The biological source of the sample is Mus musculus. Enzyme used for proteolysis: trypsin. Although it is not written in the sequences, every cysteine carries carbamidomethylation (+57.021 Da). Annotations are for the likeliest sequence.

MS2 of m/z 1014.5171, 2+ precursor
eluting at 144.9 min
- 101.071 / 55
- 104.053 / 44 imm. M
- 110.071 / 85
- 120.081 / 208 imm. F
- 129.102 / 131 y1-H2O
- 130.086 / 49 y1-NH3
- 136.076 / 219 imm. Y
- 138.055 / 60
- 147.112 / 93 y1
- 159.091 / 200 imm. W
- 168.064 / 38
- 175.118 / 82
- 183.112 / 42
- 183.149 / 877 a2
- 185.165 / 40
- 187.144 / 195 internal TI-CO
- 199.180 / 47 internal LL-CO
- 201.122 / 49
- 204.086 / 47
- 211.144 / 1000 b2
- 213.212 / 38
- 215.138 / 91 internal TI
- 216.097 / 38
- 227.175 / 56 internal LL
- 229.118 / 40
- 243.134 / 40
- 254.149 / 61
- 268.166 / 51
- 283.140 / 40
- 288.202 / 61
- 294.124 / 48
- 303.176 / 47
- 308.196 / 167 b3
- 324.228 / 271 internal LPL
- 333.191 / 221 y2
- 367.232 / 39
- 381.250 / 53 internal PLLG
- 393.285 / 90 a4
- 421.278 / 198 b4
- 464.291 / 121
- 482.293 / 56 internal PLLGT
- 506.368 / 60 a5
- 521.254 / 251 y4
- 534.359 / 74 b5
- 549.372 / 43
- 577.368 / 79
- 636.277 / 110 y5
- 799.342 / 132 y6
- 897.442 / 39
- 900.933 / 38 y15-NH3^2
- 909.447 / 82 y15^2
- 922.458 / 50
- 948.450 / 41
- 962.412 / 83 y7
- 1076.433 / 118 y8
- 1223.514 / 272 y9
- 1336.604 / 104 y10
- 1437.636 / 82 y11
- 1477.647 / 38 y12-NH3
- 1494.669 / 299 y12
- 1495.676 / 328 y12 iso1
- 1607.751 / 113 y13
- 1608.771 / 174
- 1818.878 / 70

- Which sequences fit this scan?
  PLPLLGTIFNYYDGMWK
Confidence: secure

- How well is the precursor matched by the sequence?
  Calculated m/z: 1014.5186; error: -1.5 ppm.

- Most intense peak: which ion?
  mz=211.144; ion=b2; description=the first 2 residues (PL), charge 1+

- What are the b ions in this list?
  b2, b3, b4 and b5.